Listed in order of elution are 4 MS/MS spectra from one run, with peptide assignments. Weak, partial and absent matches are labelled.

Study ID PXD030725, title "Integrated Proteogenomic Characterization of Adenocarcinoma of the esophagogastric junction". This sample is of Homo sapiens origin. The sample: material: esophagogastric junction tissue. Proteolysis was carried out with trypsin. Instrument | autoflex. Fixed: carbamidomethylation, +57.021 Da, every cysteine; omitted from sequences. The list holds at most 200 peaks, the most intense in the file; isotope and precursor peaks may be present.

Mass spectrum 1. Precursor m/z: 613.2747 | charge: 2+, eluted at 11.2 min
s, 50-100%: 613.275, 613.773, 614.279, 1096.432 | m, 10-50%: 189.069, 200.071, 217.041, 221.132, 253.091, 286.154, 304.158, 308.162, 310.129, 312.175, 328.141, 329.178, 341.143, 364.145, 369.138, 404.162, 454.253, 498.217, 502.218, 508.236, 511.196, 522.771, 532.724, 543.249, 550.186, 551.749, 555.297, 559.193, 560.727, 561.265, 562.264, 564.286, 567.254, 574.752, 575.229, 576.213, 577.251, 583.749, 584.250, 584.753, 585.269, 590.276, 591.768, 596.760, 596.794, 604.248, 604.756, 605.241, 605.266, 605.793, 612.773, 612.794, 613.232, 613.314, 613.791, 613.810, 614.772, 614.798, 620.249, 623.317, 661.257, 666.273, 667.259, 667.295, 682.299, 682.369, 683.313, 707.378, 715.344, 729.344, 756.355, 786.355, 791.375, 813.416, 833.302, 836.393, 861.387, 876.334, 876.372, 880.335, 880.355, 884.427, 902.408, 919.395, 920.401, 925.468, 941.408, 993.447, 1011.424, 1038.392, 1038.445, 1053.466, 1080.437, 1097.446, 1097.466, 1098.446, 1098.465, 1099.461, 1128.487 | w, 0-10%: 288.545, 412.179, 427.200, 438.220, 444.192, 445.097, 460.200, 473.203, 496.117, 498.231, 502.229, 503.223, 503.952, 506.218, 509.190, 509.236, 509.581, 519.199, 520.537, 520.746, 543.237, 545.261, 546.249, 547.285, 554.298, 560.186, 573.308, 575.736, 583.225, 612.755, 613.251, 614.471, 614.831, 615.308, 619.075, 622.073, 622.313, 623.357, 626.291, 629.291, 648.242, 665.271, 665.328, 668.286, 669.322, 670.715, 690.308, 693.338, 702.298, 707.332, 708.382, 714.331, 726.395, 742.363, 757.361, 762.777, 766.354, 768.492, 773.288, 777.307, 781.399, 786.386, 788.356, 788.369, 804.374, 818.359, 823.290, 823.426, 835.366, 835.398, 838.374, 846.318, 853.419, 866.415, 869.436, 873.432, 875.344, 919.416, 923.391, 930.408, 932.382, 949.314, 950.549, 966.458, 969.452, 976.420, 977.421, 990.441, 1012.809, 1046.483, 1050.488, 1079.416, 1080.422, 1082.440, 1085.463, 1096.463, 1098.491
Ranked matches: none found

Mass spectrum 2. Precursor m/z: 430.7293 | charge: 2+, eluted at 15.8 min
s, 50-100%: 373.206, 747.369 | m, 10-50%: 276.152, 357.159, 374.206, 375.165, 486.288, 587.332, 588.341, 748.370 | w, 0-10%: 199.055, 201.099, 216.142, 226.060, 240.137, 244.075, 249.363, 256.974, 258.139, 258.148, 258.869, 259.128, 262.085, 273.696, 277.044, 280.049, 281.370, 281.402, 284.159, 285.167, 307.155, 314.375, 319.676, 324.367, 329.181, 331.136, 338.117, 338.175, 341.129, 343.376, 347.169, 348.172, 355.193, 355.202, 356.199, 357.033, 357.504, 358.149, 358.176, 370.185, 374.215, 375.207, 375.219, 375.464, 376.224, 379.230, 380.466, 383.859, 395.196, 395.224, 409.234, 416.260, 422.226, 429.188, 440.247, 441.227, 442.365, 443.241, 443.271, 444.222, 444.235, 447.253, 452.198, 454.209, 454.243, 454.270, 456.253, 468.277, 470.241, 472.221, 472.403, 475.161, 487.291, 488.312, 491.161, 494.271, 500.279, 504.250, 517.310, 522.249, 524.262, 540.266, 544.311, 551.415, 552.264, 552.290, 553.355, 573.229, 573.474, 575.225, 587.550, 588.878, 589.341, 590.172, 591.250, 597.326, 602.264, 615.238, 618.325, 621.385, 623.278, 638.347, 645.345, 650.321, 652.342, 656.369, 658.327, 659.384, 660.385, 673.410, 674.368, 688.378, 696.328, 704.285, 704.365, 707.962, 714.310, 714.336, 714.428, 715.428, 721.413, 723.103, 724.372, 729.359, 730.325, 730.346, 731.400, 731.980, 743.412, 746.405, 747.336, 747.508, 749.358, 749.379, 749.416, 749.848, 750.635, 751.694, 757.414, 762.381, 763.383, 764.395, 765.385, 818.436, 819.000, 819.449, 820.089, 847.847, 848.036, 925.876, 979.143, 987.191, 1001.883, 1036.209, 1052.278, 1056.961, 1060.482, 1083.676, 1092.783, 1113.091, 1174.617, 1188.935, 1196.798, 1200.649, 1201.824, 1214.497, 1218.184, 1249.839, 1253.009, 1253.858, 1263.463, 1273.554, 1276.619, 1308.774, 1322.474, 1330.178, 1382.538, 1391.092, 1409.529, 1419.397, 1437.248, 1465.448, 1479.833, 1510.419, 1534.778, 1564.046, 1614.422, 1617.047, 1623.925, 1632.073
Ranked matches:
  ICTLPEK: 85%
  another sequence or form: 15%
Share of listed intensity explained: 56% | Bonds covered: 6 of 6 | From protein: Protein FAM91A1 (FAM91A1, Q658Y4) | Position in protein: 184-190 | Residues whose order the peaks leave open: none
Ion assignments:
- 244.075: internal CT-18
- 258.139: y2-18
- 259.128: y2-17
- 262.085: internal CT
- 276.152: y2
- 285.167: y5-18^2
- 347.169: a3
- 355.193: y3-18
- 357.159: b3-18
- 373.206: y3
- 375.165: b3
- 441.227: internal TLPE
- 468.277: y4-18
- 470.241: b4-18
- 472.221: internal CTLP
- 486.288: y4
- 487.291: y4 13C
- 587.332: y5
- 588.341: y5 13C
- 589.341: y5 13C2
- 696.328: b6-18
- 714.336: b6
- 729.359: y6-18
- 730.346: y6-17
- 747.369: y6
- 748.370: y6 13C
- 749.379: y6 13C2

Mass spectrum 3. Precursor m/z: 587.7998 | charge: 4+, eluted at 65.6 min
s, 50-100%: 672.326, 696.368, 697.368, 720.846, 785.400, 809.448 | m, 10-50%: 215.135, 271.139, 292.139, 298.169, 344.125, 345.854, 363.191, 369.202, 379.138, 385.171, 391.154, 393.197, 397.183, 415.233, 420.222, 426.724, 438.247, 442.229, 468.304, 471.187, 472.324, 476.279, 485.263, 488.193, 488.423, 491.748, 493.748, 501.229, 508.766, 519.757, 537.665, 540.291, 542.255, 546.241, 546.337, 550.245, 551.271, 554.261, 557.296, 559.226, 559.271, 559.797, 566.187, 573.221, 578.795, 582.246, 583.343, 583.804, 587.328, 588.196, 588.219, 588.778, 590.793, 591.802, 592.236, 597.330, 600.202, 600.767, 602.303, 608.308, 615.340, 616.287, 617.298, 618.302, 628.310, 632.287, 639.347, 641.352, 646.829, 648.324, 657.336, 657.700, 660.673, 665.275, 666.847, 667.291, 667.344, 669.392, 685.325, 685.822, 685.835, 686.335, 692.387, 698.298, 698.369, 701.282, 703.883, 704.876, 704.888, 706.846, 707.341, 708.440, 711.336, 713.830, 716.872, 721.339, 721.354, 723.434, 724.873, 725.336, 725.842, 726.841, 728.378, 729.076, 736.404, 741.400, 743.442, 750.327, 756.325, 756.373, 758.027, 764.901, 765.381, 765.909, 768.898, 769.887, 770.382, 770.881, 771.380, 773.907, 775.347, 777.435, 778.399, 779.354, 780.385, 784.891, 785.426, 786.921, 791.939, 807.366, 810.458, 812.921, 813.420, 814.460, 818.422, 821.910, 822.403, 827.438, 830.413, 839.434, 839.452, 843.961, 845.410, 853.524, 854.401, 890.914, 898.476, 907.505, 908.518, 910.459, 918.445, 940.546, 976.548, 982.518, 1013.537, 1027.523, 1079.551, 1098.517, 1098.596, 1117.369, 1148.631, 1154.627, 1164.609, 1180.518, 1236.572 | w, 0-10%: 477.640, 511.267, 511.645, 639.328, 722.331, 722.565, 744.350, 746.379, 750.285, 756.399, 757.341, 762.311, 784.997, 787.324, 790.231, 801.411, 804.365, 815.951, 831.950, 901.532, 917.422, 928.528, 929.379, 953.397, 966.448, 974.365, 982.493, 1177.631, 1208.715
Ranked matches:
  KLPQFCAHLCNAVIGYLSTR: 90%
Share of listed intensity explained: 17% | Bonds covered: 9 of 19 | From protein: Nucleolar protein 9 (NOP9, Q86U38) | Position in protein: 291-310 | Residues whose order the peaks leave open: K1-H8, L9-C10, S18-R20
Ion assignments:
- 363.191: y3
- 476.279: y4
- 491.748: b8^2
- 597.330: b5-17
- 618.302: y11-18^2
- 628.310: b10^2
- 639.347: y5
- 685.325: b11^2
- 685.822: b11^2 13C
- 696.368: y6
- 697.368: y6 13C
- 698.369: y6 13C2
- 720.846: b12^2
- 756.373: b6-18
- 809.448: y7
- 810.458: y7 13C
- 982.493: b8

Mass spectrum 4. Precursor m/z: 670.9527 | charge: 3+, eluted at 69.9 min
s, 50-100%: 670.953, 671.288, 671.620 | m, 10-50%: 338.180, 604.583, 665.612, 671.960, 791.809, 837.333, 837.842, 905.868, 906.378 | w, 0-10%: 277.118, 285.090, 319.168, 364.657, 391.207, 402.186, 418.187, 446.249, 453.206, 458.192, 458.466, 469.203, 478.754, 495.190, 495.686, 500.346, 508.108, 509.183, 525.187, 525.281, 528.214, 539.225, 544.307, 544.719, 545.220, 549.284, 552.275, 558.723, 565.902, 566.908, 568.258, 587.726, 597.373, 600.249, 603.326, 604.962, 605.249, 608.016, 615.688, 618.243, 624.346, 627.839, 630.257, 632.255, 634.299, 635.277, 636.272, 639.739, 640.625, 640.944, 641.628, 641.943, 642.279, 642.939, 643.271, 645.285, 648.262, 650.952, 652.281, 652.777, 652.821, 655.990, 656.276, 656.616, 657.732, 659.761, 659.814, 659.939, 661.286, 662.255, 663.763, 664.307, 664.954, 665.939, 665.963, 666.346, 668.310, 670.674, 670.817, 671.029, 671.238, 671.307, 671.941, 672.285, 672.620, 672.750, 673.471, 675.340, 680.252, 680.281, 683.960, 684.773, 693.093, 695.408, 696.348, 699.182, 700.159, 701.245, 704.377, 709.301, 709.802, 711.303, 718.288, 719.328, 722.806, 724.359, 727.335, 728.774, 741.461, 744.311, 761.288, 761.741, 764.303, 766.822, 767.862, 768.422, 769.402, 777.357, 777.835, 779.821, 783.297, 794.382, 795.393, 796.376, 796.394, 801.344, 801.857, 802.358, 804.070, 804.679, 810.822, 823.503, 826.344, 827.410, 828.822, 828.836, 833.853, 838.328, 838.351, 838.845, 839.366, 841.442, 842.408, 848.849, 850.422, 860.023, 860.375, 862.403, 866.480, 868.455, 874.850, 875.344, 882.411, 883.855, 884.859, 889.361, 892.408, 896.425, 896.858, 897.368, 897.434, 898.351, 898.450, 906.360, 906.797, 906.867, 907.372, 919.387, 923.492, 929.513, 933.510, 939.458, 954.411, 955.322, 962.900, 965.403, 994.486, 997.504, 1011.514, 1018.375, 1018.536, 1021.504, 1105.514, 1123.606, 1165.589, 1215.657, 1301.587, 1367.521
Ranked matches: no confident match